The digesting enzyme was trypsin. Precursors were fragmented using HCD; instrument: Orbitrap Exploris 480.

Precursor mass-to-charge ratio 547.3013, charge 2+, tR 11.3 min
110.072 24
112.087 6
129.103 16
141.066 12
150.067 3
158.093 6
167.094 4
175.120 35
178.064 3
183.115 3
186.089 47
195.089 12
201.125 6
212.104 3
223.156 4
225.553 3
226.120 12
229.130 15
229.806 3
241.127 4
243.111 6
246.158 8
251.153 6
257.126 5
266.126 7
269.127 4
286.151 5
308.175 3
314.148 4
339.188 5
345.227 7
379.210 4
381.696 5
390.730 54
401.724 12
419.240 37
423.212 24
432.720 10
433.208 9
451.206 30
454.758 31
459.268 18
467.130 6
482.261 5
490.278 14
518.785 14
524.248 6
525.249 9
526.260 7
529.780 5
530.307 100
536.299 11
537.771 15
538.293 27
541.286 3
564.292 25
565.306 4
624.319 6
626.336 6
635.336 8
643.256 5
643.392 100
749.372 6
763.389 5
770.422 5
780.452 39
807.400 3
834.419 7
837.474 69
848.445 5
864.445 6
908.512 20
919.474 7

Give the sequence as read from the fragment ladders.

Since the precursor at m/z 547.3013 has charge 2+, its neutral mass is 1092.588 Da.

We read the y series from the C-terminus, starting from water plus a proton (19.018):
y1 175.120: +156.102 = R
y2 246.158: +71.038 = A
y3 345.227: +99.069 = V
y4 459.268: +114.041 = N
y5 530.307: +71.039 = A
y6 643.392: +113.085 = L/I
y7 780.452: +137.060 = H
y8 837.474: +57.022 = G
y9 908.512: +71.038 = A
From the last y ion up to MH+: 185.08 = a gap (could be A + N, or G + Q, in either order)

b ions: N-terminus first, starting mass one proton (1.007):
b(n) 186.089: +185.082 = a gap (could be A + N, or G + Q, in either order)
b(n) 257.126: +71.037 = A
b(n) 314.148: +57.022 = G
b(n) 451.206: +137.058 = H
b(n) 564.292: +113.086 = L/I
b(n) 635.336: +71.044 = A
b(n) 749.372: +114.036 = N
b(n) 848.445: +99.073 = V
b(n) 919.474: +71.029 = A
Final b -> MH+ less water: 156.11 = R

Partial sequence: <185.082>AGHLANVAR. Read L as L or I.

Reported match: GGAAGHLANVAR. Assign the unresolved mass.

The gap of 185.082 is GGA, calculated 185.080.
Whole peptide: calculated 1092.579 Da, measured 1092.588.

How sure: 0.99
Annotation:
110.072,H immonium
112.087,R-NH3 immonium
158.093,a3
167.094,internal-GH-CO
175.120,y1
186.089,b3
195.089,internal-GH
223.156,internal-HL-CO
229.130,y2-NH3
246.158,y2
251.153,internal-HL
257.126,b4
266.126,internal-AGH
286.151,a5
308.175,internal-GHL
314.148,b5
345.227,y3
379.210,internal-AGHL
390.730,y7²⁺
419.240,y8²⁺
423.212,a6
451.206,b6
454.758,y9²⁺
459.268,y4
490.278,y10²⁺
518.785,y11²⁺
530.307,y5
536.299,a7
538.293,precursor-H2O²⁺
564.292,b7
635.336,b8
643.392,y6
749.372,b9
780.452,y7
837.474,y8
848.445,b10
908.512,y9
919.474,b11